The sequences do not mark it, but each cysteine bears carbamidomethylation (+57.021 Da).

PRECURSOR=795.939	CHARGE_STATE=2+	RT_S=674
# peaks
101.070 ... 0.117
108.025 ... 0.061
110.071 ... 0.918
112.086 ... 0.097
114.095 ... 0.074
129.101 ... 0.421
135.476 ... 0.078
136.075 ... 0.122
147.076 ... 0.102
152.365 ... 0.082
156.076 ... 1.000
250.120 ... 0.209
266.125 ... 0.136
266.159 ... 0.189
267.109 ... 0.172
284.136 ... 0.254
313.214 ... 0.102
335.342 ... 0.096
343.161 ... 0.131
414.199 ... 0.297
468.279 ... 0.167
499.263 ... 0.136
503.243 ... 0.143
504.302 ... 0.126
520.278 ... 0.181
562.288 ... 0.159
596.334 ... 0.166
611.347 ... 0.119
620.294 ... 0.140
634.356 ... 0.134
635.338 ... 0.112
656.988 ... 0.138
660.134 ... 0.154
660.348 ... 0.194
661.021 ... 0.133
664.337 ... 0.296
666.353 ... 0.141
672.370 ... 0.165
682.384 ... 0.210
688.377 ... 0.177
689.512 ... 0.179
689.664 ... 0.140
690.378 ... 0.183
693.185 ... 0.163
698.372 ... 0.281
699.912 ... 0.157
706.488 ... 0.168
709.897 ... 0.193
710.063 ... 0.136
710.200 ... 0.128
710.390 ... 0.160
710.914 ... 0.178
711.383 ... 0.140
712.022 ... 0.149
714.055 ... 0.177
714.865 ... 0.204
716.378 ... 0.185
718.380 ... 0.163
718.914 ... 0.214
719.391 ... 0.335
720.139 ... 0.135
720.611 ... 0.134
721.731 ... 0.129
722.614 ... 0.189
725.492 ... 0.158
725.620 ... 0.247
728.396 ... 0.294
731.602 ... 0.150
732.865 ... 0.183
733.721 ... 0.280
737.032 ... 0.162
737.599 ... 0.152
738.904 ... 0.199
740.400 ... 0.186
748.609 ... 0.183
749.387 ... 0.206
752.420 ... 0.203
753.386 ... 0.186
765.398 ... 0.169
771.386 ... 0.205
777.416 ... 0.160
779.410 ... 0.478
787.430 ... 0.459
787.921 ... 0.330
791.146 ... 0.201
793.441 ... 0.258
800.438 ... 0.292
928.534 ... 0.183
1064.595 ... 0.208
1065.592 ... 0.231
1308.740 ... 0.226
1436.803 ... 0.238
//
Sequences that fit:
1. DLNALHKATKSKQH, firm, 99%
Formula: C68H115N23O21
Intensity explained: 28%
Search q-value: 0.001
Protein match: Semenogelin-2 (SEMG2, Q02383)
Taxon: Homo sapiens
Neutral mass: 1589.863 Da
Specificity: one end was not made by the enzyme
Peaks accounted for: 101.070 immonium Q; 110.071 immonium H; 156.076 y1; 266.125 y2-H2O; 267.109 y2-NH3; 284.136 y2; 343.161 b3; 414.199 b4; 499.263 y4; 664.337 b6; 709.897 b13-NH3++; 710.390 y6-H2O; 711.383 y6-NH3; 728.396 y6; 787.430 precursor-NH3++; 1064.595 y9; 1065.592 y9 isotope

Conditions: Sample: Homo sapiens. The sample: material: sperm; extract: acid-extracted protamines, gel bands of protamine 1 and 2. The peptides come from proteins digested with chymotrypsin. The measurements were made on Orbitrap Fusion Lumos.